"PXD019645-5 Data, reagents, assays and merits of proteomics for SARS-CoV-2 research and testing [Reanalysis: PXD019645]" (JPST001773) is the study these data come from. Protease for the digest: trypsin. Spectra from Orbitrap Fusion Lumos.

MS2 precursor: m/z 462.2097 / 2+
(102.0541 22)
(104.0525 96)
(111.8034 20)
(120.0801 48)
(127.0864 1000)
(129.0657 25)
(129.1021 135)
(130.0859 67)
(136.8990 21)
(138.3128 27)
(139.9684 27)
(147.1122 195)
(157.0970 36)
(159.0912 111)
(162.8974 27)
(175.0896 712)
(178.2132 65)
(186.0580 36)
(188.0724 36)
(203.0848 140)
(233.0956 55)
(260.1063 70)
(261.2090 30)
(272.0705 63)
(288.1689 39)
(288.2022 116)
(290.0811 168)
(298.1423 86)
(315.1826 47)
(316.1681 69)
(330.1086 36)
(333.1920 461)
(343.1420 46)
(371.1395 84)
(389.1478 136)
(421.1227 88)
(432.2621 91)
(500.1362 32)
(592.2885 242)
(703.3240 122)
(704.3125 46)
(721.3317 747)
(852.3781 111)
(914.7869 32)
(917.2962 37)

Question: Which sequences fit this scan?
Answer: AMEC[+57.0215]VWK (high)

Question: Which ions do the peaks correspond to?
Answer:
mz,ion
721.3317,y5
175.0896,a2
333.1920,y2
592.2885,y4
147.1122,y1
290.0811,int(EC[+57.0215])
203.0848,b2
389.1478,int(EC[+57.0215]V)
129.1021,y1-H2O
703.3240,y5-H2O
159.0912,immonium W
852.3781,y6
104.0525,immonium M
432.2621,y3
421.1227,int(MEC[+57.0215])
371.1395,int(EC[+57.0215]V-H2O)
260.1063,int(C[+57.0215]V)
316.1681,y2-NH3
130.0859,y1-NH3
272.0705,int(EC[+57.0215]-H2O)
315.1826,y2-H2O
704.3125,y5-NH3
102.0541,immonium E

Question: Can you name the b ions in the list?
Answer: b2.